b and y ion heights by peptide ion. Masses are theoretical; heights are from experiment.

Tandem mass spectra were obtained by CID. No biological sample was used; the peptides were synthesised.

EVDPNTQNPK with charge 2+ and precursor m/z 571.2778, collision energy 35
229.12	4	b2+
244.17	12	y2+
344.15	5	b3+
358.21	16	y3+
399.71	100	y7++
441.20	1	b4+
457.22	37	y8++
486.27	14	y4+
506.76	2	y9++
555.24	2	b5+
587.31	13	y5+
701.36	5	y6+
784.35	2	b7+
798.41	36	y7+
898.39	2	b8+
913.44	26	y8+

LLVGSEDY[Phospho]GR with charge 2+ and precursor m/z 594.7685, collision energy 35
227.18	23	b2+
232.14	1	y2+
326.24	8	b3+
383.27	3	b4+
403.64	2	y6++
432.15	1	y7++
470.30	3	b5+
475.17	9	y3+
481.68	100	y8++
538.23	10	y9++
590.20	4	y4+
714.37	3	b7+
719.24	6	y5+
806.27	16	y6+
863.29	68	y7+
957.40	1	b8+
962.36	40	y8+

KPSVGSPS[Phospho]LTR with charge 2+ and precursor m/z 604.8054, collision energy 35
226.15	2	b2+
492.23	2	y9++
540.76	1	y10++
556.25	100	y4+
983.46	2	y9+